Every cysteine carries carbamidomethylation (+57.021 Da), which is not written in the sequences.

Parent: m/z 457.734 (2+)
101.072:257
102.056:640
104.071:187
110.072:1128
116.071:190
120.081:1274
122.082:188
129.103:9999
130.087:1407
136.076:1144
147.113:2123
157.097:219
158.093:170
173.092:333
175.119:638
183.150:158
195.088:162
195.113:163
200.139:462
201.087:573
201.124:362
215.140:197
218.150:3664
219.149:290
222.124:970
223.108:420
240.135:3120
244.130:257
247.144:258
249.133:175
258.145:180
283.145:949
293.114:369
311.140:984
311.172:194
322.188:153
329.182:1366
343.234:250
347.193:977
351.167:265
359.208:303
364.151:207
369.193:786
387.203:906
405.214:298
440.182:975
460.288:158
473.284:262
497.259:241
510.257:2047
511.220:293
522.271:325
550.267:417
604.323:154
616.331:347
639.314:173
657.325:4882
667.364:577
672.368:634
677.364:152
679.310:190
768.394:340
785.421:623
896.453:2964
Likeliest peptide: EKFYEAK 0.99
Modifications: none
Molecular formula: C43H63N9O13
Calculated monoisotopic mass: 913.4545 Da
Matched intensity: 75%
Bond coverage: 6 of 6
Protein match: Pericentriolar material 1 protein (Pcm1, Q9R0L6)
Residues: 730-736
Measured neutral mass: 913.453 Da
Residues the ladder does not order: none
Fragment ions: 102.056 = a1, 120.081 = immonium F, 129.103 = y1-H2O, 130.087 = y1-NH3, 136.076 = immonium Y, 147.113 = y1, 173.092 = internal EA-CO, 200.139 = y2-H2O, 201.087 = internal EA, 201.124 = y2-NH3, 218.150 = y2, 240.135 = b2-H2O, 258.145 = b2, 283.145 = internal FY-CO, 293.114 = internal YE, 311.140 = internal FY, 329.182 = y3-H2O, 347.193 = y3, 364.151 = internal YEA, 387.203 = b3-H2O, 405.214 = b3, 440.182 = internal FYE, 510.257 = y4, 511.220 = internal FYEA, 550.267 = b4-H2O, 639.314 = y5-H2O, 657.325 = y5, 679.310 = b5-H2O, 768.394 = y6-NH3, 785.421 = y6

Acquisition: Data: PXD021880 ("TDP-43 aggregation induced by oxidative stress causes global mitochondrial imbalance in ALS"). Sample from Mus musculus. Peptides were produced with trypsin as the protease. Which instrument? Q Exactive HF. The software merged each recognised isotope cluster into one peak at charge 1.